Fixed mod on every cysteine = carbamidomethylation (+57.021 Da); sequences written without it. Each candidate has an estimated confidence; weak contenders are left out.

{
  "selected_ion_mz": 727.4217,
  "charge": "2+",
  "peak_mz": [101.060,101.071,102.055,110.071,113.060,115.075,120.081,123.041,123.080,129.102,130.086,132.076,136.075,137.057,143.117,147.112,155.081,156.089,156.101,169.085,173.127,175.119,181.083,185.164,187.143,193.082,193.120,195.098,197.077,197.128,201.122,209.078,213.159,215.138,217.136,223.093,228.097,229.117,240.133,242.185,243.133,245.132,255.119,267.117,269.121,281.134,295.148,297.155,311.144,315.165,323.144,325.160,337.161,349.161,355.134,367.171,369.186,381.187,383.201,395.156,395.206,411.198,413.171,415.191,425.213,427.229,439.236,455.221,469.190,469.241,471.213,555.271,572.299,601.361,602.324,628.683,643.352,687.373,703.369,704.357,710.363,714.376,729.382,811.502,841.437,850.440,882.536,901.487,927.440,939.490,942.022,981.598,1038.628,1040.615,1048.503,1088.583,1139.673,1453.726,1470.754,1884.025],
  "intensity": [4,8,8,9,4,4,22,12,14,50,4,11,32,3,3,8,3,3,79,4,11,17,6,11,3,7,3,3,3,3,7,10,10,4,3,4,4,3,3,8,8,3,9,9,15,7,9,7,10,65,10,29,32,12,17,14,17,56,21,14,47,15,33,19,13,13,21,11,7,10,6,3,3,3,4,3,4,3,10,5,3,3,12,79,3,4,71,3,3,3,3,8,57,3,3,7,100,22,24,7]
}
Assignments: 175.119 [y1], 601.361 [y5], 811.502 [y7], 882.536 [y8], 981.598 [y9], 1038.628 [y10], 1139.673 [y11], 315.165 [b2], 572.299 [b5], 643.352 [b6], 297.155 [b2-H2O], 455.221 [b4-H2O], 555.271 [b5-NH3]
Leading candidate: NK(+72.02)TGVAPIIDVVR [moderate, 75%]

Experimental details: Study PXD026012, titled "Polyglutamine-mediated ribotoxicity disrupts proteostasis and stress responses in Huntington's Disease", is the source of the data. Species listed for the study: Homo sapiens and Mus musculus. Sample conditions: method: HCD, Orbitrap MS/MS peak list (MaxQuant). Digestion enzyme: trypsin. Note that fragments of known charge are reported as if singly charged.